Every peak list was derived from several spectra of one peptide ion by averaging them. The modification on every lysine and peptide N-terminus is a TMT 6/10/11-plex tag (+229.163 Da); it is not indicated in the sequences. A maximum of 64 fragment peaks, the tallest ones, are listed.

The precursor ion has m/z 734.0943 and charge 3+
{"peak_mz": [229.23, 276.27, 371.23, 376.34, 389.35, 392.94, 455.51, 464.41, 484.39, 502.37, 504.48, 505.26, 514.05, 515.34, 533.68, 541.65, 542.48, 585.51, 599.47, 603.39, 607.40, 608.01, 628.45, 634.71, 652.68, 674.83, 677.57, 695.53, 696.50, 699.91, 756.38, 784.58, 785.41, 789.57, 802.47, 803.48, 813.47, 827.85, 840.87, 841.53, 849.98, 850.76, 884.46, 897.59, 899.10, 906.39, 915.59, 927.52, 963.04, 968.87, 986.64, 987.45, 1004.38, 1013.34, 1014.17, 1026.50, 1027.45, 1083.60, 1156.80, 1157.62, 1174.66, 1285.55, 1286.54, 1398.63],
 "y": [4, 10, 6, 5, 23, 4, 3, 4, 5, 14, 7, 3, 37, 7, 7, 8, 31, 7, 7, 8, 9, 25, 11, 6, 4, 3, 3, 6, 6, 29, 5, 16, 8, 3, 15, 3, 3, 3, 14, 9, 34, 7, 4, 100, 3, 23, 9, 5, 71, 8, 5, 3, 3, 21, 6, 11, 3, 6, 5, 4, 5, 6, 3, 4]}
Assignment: VSVIGAGNVGMAIAQTILTR - 0.99
Mods: only the fixed ones; Elemental formula: C93[13C]4H171N26[15N]O28S; Calculated monoisotopic mass: 2199.2612 Da; Explained intensity: 74%; Bond coverage: 13 of 19
Peak identities: 276.27 y2, 371.23 y3-H2O, 389.35 y3, 484.39 y4-H2O, 502.37 y4, 514.05 b9++, 515.34 b3, 542.48 b10++, 603.39 y5, 608.01 b11++, 628.45 b4, 699.91 b13++, 756.38 b6, 784.58 y7-H2O, 785.41 y7-H2O 13C, 802.47 y7, 803.48 y7 13C, 813.47 b7, 840.87 b16-H2O++, 849.98 b16++, 897.59 b17-H2O++ or y8-H2O, 906.39 b17++, 915.59 y8, 963.04 b18++, 986.64 y9, 987.45 y9 13C, 1026.50 b9, 1027.45 b9 13C, 1083.60 b10, 1174.66 y11

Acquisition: Taxonomy: Zea mays. Note that fragmentation was by CID. MS2 resolution: low (0.5 m/z tolerance).